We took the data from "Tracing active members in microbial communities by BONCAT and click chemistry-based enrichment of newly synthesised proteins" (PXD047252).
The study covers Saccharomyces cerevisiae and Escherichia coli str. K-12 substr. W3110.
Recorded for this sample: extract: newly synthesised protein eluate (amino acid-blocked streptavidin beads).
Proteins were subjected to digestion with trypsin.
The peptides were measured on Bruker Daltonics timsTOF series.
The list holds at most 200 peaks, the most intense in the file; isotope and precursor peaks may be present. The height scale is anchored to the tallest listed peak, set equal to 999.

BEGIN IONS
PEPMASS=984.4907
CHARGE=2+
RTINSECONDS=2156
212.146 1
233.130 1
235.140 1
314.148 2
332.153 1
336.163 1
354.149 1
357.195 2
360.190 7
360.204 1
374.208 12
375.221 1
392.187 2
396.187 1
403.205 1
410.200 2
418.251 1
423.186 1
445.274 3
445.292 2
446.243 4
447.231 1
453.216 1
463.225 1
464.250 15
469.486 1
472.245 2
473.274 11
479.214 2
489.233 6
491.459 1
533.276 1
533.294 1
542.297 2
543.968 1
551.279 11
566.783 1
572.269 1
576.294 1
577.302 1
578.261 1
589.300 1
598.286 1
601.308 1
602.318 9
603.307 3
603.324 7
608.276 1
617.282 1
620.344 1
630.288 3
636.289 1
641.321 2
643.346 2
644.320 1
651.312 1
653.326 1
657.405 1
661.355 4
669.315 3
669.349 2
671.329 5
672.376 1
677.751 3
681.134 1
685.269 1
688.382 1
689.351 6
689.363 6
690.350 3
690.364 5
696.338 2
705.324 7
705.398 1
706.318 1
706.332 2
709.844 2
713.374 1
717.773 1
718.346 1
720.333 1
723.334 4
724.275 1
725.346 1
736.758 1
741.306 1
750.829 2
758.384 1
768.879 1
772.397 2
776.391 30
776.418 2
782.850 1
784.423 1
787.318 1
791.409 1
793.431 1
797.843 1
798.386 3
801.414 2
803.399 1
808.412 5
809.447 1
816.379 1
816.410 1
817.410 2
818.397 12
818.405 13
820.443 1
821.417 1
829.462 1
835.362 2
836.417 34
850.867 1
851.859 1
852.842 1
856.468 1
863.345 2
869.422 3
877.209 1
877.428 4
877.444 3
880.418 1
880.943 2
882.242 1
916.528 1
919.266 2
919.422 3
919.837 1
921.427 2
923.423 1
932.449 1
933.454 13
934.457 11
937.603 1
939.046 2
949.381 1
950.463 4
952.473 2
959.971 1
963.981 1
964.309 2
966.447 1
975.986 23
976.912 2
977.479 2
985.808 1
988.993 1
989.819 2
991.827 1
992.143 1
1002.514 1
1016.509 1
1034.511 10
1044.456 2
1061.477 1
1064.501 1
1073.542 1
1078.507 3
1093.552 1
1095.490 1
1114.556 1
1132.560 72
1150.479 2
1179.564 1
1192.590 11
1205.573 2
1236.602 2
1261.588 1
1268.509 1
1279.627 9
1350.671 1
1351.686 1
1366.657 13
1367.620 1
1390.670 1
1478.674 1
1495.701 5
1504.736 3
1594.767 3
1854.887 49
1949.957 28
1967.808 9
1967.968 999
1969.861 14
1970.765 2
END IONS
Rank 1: IPYVESFPTGTPQSPYGK - high
Modifications: none
Chemical formula: C92H134N20O28
Matched intensity: 81%
Bond coverage: 11 of 17
Protein match: UDP-glucose 4-epimerase (galE, P09147)
Location: 134-151
Species: Escherichia coli
Precursor neutral mass: 1966.967 Da
Assigned peaks: 464.250 -> y4 | 551.279 -> y5 | 776.391 -> y7 | 877.444 -> y8 | 1132.560 -> y11 | 566.783 -> y11++ | 1279.627 -> y12 | 1366.657 -> y13 | 1495.701 -> y14 | 1594.767 -> y15 | 1854.887 -> y17 | 374.208 -> b3 | 473.274 -> b4 | 602.318 -> b5 | 689.351 -> b6 | 836.417 -> b7 | 1034.511 -> b9 | 1192.590 -> b11 | 1504.736 -> b14 | 533.276 -> y5-H2O | 758.384 -> y7-H2O | 1114.556 -> y11-H2O | 1478.674 -> y14-NH3 | 919.422 -> y17-NH3++ | 671.329 -> b6-H2O | 818.405 -> b7-H2O | 1016.509 -> b9-H2O | 1073.542 -> b10-H2O | 661.355 -> a6 | 975.986 -> precursor-NH3++ | 1967.968 -> precursor | 360.190 -> int(PYV) | 410.200 -> int(PQSP) | 479.214 -> int(YVES) | 489.233 -> int(PYVE) | 630.288 -> int(PQSPYG) | 723.334 -> int(PYVESF) | 690.350 -> b6 13C